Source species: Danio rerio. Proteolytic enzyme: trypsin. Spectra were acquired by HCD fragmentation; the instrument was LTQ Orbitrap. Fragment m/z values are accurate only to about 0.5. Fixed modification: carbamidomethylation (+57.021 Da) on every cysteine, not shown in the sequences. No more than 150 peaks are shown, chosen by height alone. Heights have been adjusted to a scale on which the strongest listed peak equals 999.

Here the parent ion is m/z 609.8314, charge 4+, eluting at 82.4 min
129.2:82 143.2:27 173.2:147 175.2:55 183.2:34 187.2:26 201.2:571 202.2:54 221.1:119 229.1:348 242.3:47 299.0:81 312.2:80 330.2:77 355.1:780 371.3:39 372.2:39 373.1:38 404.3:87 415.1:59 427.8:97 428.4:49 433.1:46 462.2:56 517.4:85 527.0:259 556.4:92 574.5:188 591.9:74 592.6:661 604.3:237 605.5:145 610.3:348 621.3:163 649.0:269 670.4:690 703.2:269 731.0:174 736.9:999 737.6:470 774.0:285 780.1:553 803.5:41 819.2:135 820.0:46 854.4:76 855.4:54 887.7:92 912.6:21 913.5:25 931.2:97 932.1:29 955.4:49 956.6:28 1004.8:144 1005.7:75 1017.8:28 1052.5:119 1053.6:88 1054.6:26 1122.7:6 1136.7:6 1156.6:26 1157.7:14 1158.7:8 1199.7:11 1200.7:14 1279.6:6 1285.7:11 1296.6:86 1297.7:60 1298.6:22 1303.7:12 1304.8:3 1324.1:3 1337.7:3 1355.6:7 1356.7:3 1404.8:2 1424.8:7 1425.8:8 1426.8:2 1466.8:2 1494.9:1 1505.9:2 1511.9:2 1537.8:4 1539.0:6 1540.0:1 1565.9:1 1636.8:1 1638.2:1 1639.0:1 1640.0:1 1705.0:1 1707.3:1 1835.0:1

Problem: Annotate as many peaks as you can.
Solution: 175.2 y(1), 201.2 a(2), 229.1 b(2), 312.2 b(3)-H2O, 330.2 b(3), 427.8 y(7)²⁺, 433.1 y(11)³⁺, 527.0 y(9)²⁺, 574.5 b(15)³⁺, 604.3 y(5), 621.3 y(16)³⁺, 649.0 y(11)²⁺, 670.4 y(17)³⁺, 703.2 y(18)³⁺, 731.0 y(19)-H2O³⁺, 736.9 y(19)³⁺, 774.0 y(20)-H2O³⁺, 780.1 y(20)³⁺, 819.2 y(14)²⁺, 854.4 y(7), 887.7 y(15)²⁺, 931.2 y(16)²⁺, 955.4 y(8), 956.6 y(8) isotope, 1004.8 y(17)²⁺, 1052.5 y(9), 1053.6 y(9) isotope, 1199.7 y(10), 1296.6 y(11), 1297.7 y(11) isotope, 1424.8 y(12)

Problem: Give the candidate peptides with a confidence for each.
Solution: VETVFSHVLKPFPTHITQAER
Estimated probability: 99%
Alternative assignments: n/a

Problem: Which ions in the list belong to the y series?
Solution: y1, y5, y7, y8, y9, y10, y11, y12, y14, y15, y16, y17, y18, y19 and y20.

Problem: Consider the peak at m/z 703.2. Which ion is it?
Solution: m/z 703.2: y(18)³⁺, the last 18 residues (VFSHVLKPFPTHITQAER), charge 3+.

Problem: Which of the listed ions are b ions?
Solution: b2, b3 and b15.

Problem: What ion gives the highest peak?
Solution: m/z: 736.9 | Ion: y(19)³⁺ | Description: the last 19 residues (TVFSHVLKPFPTHITQAER), charge 3+